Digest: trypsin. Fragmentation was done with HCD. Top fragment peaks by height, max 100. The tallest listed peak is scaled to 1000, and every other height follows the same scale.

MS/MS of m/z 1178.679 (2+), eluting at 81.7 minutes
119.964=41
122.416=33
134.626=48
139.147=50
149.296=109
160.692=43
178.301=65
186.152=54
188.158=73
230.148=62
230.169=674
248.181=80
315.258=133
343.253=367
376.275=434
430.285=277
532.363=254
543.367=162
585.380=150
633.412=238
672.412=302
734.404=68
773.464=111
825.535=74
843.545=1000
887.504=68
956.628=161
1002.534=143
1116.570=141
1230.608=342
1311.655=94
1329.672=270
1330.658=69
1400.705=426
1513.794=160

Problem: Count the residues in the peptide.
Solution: A total of 18 residues.

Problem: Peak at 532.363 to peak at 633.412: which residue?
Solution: The distance between the peaks is 101.049, which fits the residue mass of threonine (T), 101.048.

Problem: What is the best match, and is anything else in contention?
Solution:
* (+229.16)-ISLETNNNDVAIPLTGVK(+229.16) (98%)

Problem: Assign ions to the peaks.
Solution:
intact tag: 230.169
a1: 315.258
b1: 343.253
y1: 376.275
b2: 430.285
y3: 532.363
b3: 543.367
y4: 633.412
b4: 672.412
b5: 773.464
y6-H2O: 825.535
y6: 843.545
b6: 887.504
y7: 956.628
b9: 1230.608
b10-H2O: 1311.655
b10: 1329.672
b11: 1400.705
b12: 1513.794

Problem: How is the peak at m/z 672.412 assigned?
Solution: The ion b4 accounts for m/z 672.412: the first 4 residues (ISLE), charge 1+.

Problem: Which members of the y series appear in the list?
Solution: y1, y3, y4, y6 and y7.

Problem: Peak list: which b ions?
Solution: b1, b2, b3, b4, b5, b6, b9, b10, b11 and b12.